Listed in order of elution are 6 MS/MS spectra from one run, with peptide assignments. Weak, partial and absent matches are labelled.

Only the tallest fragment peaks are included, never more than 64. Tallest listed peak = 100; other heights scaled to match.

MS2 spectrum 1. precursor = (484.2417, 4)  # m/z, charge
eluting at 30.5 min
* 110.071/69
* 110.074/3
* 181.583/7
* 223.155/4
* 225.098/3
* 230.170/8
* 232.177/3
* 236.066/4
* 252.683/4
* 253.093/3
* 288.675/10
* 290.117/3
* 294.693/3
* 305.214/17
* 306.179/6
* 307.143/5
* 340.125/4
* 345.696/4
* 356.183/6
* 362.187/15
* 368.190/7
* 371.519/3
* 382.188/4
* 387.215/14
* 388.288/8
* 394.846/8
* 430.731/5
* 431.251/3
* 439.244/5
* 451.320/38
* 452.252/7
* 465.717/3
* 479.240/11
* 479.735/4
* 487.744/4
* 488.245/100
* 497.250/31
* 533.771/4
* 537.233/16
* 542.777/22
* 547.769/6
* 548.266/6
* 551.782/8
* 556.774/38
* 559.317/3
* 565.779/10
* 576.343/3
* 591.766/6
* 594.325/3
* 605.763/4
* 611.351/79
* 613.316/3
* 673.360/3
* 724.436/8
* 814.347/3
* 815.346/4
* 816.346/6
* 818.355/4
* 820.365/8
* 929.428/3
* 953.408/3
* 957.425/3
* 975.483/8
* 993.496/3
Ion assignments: 451.320 = y1 | 611.351 = y2 | 306.179 = y2++ | 724.436 = y3 | 431.251 = y4++ | 576.343 = b2 | 288.675 = b2++ | 345.696 = b3++ | 537.233 = b6++ | 605.763 = b7++ | 594.325 = y2-NH3 | 559.317 = b2-NH3 | 673.360 = b3-NH3 | 387.215 = b4-H3PO4++ | 430.731 = b5-H3PO4++ | 975.483 = b6-H3PO4 | 488.245 = b6-H3PO4++ | 556.774 = b7-H3PO4++ | 613.316 = b8-H3PO4++ | 479.735 = prec-H2O++++ | 225.098 = internal-DH-CO | 253.093 = internal-DH | 340.125 = internal-SDH | 110.071 = imm. H | 305.214 = whole tag
Proposed sequence: (tmtpro)-RDNT(ph)SDHIC(cam)K(tmtpro) 90%; alternatively (tmtpro)-RDNTS(ph)DHIC(cam)K(tmtpro) 5%
The site of the modification is ambiguous.
PTMs: a TMTpro tag on the N-terminus, phosphorylation on T4, carbamidomethylation on C9 and a TMTpro tag on K10
Precursor mass error: +0.1 ppm
From protein: Uncharacterized protein (PF3D7_1228400, Q8I5D4)
Location: 192-201

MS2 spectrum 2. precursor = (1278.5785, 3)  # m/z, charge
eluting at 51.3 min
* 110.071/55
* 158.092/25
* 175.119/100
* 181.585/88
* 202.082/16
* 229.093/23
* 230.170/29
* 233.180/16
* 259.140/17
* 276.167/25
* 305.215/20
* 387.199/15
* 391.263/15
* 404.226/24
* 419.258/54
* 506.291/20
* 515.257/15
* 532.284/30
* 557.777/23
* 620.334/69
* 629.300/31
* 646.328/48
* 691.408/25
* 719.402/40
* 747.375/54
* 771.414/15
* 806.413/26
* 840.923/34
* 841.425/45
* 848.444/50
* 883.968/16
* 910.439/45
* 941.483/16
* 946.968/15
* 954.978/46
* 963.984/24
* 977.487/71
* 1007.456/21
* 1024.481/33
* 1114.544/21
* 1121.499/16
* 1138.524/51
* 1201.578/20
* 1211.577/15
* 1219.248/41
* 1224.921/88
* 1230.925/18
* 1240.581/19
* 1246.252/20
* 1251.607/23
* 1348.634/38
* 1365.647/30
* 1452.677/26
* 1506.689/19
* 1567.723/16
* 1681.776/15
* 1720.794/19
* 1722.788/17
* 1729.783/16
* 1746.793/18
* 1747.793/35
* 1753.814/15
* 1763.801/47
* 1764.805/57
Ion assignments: 175.119 = y1 | 276.167 = y2 | 404.226 = y3 | 532.284 = y4 | 646.328 = y5 | 747.375 = y6 | 910.439 = y7 | 1024.481 = y8 | 1138.524 = y9 | 1251.607 = y10 | 1365.647 = y11 | 1452.677 = y12 | 419.258 = b1 | 506.291 = b2 | 620.334 = b3 | 719.402 = b4 | 848.444 = b5 | 977.487 = b6 | 1114.544 = b7 | 557.777 = b7++ | 806.413 = b11++ | 158.092 = y1-NH3 | 259.140 = y2-NH3 | 387.199 = y3-NH3 | 515.257 = y4-NH3 | 629.300 = y5-NH3 | 1007.456 = y8-NH3 | 1121.499 = y9-NH3 | 1348.634 = y11-NH3 | 1763.801 = y15-CH4SO | 840.923 = b12-H3PO4++ | 954.978 = b14-H3PO4++ | 391.263 = a1 | 691.408 = a4 | 202.082 = internal-SN | 229.093 = internal-NN | 110.071 = imm. H | 305.215 = whole tag | 841.425 = b12-H3PO4++ isotope | 1764.805 = y15-CH4SO isotope
Proposed sequence: (tmtpro)-NSNVEEHLRNNS(ph)IDM(ox)NNSNINNYTNQQTR 95%
PTMs: a TMTpro tag on the N-terminus, phosphorylation on S12 and oxidation on M15
Precursor mass error: -0.2 ppm

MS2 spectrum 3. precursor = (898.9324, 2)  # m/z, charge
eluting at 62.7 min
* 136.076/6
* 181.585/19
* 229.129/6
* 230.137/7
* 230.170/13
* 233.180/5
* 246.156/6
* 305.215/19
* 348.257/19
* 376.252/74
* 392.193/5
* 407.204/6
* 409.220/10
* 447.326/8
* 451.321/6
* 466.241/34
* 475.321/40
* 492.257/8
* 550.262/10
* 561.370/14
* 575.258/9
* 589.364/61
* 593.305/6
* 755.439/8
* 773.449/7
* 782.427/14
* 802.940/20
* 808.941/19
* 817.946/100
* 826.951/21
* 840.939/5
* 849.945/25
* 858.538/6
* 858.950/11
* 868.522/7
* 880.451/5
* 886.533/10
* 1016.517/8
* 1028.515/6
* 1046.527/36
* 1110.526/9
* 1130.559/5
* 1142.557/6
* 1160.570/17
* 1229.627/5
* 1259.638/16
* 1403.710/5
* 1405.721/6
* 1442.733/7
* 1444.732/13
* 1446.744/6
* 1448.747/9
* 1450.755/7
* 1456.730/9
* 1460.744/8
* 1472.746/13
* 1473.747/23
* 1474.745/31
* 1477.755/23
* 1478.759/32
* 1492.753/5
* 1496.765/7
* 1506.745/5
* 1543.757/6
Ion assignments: 246.156 = y2 | 409.220 = y3 | 376.252 = b1 | 475.321 = b2 | 589.364 = b3 | 773.449 = b5 | 886.533 = b6 | 229.129 = y2-NH3 | 392.193 = y3-NH3 | 492.257 = y4-CH4SO | 593.305 = y5-CH4SO | 1110.526 = y10-H3PO4 | 755.439 = b5-H2O | 868.522 = b6-H2O | 348.257 = a1 | 447.326 = a2 | 561.370 = a3 | 858.538 = a6 | 849.945 = prec-H3PO4++ | 136.076 = imm. Y | 305.215 = whole tag
Proposed sequence: (tmtpro)-AVNPSISS(ph)TM(ox)YRA 45%; alternatively (tmtpro)-AVNPSIS(ph)STM(ox)YRA 45%; alternatively (tmtpro)-AVNPSISST(ph)M(ox)YRA 10%
The site of the modification is ambiguous.
From protein: Early transcribed membrane protein 2 (PF3D7_0202500, O96128)
Location: 94-106

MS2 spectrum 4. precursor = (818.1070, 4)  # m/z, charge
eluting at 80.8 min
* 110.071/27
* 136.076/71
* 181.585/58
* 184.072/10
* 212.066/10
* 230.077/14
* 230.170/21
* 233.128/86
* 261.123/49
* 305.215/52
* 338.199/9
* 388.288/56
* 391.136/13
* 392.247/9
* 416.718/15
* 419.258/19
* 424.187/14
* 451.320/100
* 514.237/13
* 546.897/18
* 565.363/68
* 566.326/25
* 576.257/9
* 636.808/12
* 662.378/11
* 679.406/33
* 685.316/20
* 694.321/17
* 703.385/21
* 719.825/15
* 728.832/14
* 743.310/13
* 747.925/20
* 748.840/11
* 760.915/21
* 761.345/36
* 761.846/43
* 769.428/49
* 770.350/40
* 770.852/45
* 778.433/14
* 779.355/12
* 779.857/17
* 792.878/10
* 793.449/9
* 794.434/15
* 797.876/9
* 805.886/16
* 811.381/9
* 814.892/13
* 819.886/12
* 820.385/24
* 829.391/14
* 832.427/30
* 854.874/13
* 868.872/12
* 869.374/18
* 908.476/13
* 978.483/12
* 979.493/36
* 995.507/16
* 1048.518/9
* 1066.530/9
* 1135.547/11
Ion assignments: 451.320 = y1 | 565.363 = y2 | 679.406 = y3 | 793.449 = y4 | 419.258 = b1 | 566.326 = b2 | 703.385 = b3 | 832.427 = b4 | 416.718 = b4++ | 979.493 = b5 | 1066.530 = b6 | 743.310 = b9++ | 662.378 = y3-NH3 | 1048.518 = b6-H2O | 1135.547 = b7-H3PO4 | 636.808 = b8-H3PO4++ | 694.321 = b9-H3PO4++ | 424.187 = internal-PYY | 110.071 = imm. H | 136.076 = imm. Y | 305.215 = whole tag
Proposed sequence: (tmtpro)-NFHEFSS(ph)HDSTVPYYS(ph)NNNNK(tmtpro) 25%; alternatively (tmtpro)-NFHEFSS(ph)HDS(ph)TVPYYSNNNNK(tmtpro) 20%; alternatively (tmtpro)-NFHEFSS(ph)HDST(ph)VPYYSNNNNK(tmtpro) 15%; alternatively (tmtpro)-NFHEFSS(ph)HDSTVPYY(ph)SNNNNK(tmtpro) 10%; alternatively another sequence or form 30%
The site of the modification is ambiguous.

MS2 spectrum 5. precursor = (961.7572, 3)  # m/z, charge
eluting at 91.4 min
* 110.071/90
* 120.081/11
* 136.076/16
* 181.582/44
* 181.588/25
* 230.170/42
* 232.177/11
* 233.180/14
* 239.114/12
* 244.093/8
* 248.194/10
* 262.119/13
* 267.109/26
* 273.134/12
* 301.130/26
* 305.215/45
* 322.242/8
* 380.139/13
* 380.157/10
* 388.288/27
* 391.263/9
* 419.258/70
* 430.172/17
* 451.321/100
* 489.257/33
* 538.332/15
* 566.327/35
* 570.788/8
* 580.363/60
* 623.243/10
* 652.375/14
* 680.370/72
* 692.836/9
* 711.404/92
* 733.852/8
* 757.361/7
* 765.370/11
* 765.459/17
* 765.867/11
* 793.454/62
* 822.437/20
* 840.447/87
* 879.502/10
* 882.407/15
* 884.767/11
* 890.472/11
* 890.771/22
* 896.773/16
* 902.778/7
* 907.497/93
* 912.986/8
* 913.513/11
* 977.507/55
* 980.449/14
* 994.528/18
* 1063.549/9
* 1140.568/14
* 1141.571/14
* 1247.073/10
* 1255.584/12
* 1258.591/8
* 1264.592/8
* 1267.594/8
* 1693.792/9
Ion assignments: 451.321 = y1 | 580.363 = y2 | 711.404 = y3 | 840.447 = y4 | 977.507 = y5 | 489.257 = y5++ | 1140.568 = y6 | 570.788 = y6++ | 419.258 = b1 | 566.327 = b2 | 680.370 = b3 | 793.454 = b4 | 907.497 = b5 | 994.528 = b6 | 822.437 = y4-H2O | 733.852 = y9-H3PO4++ | 890.472 = b5-NH3 | 1063.549 = b7-H3PO4 | 391.263 = a1 | 538.332 = a2 | 652.375 = a3 | 765.459 = a4 | 879.502 = a5 | 239.114 = internal-HE-CO | 244.093 = internal-NE | 262.119 = internal-FN | 267.109 = internal-HE | 273.134 = internal-YH-CO | 301.130 = internal-YH | 430.172 = internal-EYH | 110.071 = imm. H | 120.081 = imm. F | 136.076 = imm. Y | 305.215 = whole tag | 1141.571 = y6 isotope
Proposed sequence: (tmtpro)-NFNLNSS(ph)TGT(ph)NEYHEMEK(tmtpro) 70%; alternatively (tmtpro)-NFNLNSS(ph)T(ph)GTNEYHEMEK(tmtpro) 15%; alternatively (tmtpro)-NFNLNSST(ph)GT(ph)NEYHEMEK(tmtpro) 10%
The site of the modification is ambiguous.
From protein: Protein FAM33A (PF3D7_0307500, O97253)
Location: 164-181

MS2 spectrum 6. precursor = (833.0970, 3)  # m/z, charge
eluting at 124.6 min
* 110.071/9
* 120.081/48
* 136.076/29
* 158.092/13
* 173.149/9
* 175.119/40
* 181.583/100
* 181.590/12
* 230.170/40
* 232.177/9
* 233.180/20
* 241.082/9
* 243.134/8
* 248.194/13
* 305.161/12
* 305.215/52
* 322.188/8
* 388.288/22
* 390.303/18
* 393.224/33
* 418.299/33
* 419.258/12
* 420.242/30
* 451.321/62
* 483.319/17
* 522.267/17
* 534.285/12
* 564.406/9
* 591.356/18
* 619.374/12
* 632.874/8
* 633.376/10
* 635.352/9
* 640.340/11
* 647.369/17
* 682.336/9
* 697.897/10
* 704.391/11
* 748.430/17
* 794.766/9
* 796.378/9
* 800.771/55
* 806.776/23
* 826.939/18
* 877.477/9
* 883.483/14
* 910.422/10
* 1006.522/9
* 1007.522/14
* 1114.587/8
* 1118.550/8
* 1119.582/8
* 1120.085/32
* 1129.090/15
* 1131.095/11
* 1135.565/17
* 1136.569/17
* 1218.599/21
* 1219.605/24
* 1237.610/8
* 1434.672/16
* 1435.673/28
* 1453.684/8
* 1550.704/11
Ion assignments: 175.119 = y1 | 322.188 = y2 | 393.224 = y3 | 522.267 = y4 | 635.352 = y5 | 748.430 = y6 | 877.477 = y7 | 1006.522 = y8 | 1135.565 = y9 | 418.299 = b1 | 483.319 = b3++ | 591.356 = b5++ | 158.092 = y1-NH3 | 305.161 = y2-NH3 | 1218.599 = y10-H3PO4 | 1434.672 = y12-H3PO4 | 632.874 = b6-H3PO4++ | 390.303 = a1 | 120.081 = imm. F | 305.215 = whole tag | 633.376 = b6-H3PO4++ isotope | 1136.569 = y9 isotope | 1219.605 = y10-H3PO4 isotope
Proposed sequence: (tmtpro)-LK(tmtpro)DTDT(ph)EEELIEAFR 99%
PTMs: a TMTpro tag on the N-terminus, a TMTpro tag on K2 and phosphorylation on T6
Precursor mass error: +1.8 ppm
From protein: Calmodulin (CAM, P62203)
Location: 77-91

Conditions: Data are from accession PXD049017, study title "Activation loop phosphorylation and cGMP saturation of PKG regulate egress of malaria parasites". Sample origin: Plasmodium falciparum 3D7. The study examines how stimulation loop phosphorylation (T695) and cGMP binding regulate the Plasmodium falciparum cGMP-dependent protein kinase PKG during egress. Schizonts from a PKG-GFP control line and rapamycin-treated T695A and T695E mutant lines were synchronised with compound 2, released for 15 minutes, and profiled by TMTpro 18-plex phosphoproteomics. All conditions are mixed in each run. The protein sample was treated with trypsin for digestion. Instrument: Orbitrap Eclipse, HCD.